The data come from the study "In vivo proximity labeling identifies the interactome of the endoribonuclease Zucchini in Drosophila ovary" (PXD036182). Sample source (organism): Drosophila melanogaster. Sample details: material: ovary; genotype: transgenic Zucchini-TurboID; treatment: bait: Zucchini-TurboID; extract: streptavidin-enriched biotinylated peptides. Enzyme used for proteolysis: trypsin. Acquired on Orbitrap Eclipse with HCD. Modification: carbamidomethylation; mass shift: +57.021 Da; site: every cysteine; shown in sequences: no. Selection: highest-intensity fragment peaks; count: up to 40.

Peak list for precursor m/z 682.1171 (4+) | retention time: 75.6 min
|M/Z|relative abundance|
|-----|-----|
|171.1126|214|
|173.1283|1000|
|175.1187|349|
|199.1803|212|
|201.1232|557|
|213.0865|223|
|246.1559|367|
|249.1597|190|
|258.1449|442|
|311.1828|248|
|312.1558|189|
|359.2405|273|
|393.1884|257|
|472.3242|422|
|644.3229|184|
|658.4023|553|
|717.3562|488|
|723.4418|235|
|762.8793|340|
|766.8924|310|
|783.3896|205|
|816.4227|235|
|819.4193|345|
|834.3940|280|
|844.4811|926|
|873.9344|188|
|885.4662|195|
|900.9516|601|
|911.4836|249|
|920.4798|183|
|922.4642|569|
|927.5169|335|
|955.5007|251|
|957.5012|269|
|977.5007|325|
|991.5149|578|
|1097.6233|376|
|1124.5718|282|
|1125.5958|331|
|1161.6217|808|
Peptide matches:
  CPLVKTIIYIEDQLQKTETTGFK - 90%
Mods: only the fixed ones; Formula: C123H201N29O38S; Calculated mass: 2724.4408 Da; Precursor error: -0.6 ppm; Bonds covered: 6 of 22; Precursor neutral mass: 2724.439 Da; Stretches of unproven order: C1-I7, E11-Q15, T17-K23
Assigned peaks: y7 at 783.3896 | y8 at 911.4836 | y13^2+ at 762.8793 | y14^2+ at 819.4193 | y15^2+ at 900.9516 | y16^2+ at 957.5012